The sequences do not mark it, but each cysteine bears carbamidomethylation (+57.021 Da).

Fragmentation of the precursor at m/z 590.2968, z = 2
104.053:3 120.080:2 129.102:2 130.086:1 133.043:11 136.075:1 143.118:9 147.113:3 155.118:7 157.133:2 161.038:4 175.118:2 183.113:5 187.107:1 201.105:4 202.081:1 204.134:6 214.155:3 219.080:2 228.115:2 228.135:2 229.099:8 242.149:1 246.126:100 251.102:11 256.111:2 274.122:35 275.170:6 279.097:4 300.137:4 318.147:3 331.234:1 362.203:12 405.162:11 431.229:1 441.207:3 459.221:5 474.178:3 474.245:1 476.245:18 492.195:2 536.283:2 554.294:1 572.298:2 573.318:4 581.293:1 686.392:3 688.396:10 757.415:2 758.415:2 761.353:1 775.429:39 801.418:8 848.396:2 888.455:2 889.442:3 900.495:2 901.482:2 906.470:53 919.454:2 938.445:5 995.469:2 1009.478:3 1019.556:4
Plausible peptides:
  CLMSVINSAGK | 99%
Elemental formula: C48H86N14O16S2
Theoretical neutral mass: 1178.5788 Da
Precursor error: +0.2 ppm
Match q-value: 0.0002
Identified fragments:
104.053 3 immonium M
120.080 2 ?
129.102 2 y1-H2O
130.086 1 y1-NH3
133.043 11 a1
136.075 1 ?
143.118 9 ?
147.113 3 y1
155.118 7 ?
157.133 2 ?
161.038 4 ?
175.118 2 ?
183.113 5 ?
187.107 1 y2-NH3
201.105 4 ?
202.081 1 int NS
204.134 6 y2
214.155 3 ?
219.080 2 int MS
228.115 2 ?
228.135 2 int IN
229.099 8 ?
242.149 1 ?
246.126 100 a2
251.102 11 ?
256.111 2 b2-H2O
274.122 35 b2
275.170 6 y3
279.097 4 ?
300.137 4 int MSV-H2O
318.147 3 int MSV
331.234 1 ?
362.203 12 y4
405.162 11 b3
431.229 1 int LMSV
441.207 3 ?
459.221 5 y5-NH3
474.178 3 ?
474.245 1 ?
476.245 18 y5
492.195 2 b4
536.283 2 ?
554.294 1 ?
572.298 2 y6-NH3
573.318 4 ?
581.293 1 p-H2O²⁺
686.392 3 ?
688.396 10 y7
757.415 2 y8-H2O
758.415 2 ?
761.353 1 ?
775.429 39 y8
801.418 8 ?
848.396 2 ?
888.455 2 y9-H2O
889.442 3 y9-NH3
900.495 2 ?
901.482 2 ?
906.470 53 y9
919.454 2 ?
938.445 5 ?
995.469 2 ?
1009.478 3 ?
1019.556 4 y10

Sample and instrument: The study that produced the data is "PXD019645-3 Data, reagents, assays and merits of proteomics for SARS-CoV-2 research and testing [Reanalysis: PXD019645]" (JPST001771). Sample conditions: material: cells. Proteins were cut into peptides with trypsin. MS used: Orbitrap Fusion Lumos.